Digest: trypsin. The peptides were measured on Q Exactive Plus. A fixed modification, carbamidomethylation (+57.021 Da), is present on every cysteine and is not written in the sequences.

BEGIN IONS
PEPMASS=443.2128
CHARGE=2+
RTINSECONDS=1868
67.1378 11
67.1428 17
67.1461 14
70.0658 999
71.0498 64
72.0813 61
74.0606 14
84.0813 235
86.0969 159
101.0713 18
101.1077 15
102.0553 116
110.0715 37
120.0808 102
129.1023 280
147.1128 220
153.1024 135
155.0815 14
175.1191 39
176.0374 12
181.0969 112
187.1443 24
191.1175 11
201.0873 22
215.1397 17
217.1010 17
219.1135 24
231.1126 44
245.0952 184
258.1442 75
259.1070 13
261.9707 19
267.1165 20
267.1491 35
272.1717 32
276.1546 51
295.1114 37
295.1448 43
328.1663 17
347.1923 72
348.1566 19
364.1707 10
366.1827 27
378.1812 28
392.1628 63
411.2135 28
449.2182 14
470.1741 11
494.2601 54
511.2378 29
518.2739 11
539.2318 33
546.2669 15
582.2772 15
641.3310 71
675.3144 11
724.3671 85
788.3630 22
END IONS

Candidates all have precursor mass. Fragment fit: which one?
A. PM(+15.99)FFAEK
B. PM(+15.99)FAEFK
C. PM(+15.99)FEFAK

A. Ion types: b and y; matched: 9 for A, 6 for B and 6 for C.

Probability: 98%
Peak identities: imm P 70.07; y1-H2O 129.10; imm K-NH3 84.08; y1 147.11; b2 245.10; imm E 102.06; b2-CH4SO 181.10; imm F 120.08; y6-CH4SO 724.37; y2-H2O 258.14; y3 347.19; y5 641.33; b3 392.16; y4 494.26; y2 276.15; FF internal 295.14; M(+15.99)F internal 295.11; FF-CO internal 267.15; b4 539.23; a4 511.24; p-CH4SO^2 411.21; FFA internal 366.18; FA internal 219.11; AE internal 201.09; y6 788.36; M(+15.99)F-CO internal 267.12; FAE internal 348.16; b3-CH4SO 328.17; a2 217.10; imm K 101.11; b5-CH4SO 546.27; b6-CH4SO 675.31; FA-CO internal 191.12; a3 364.17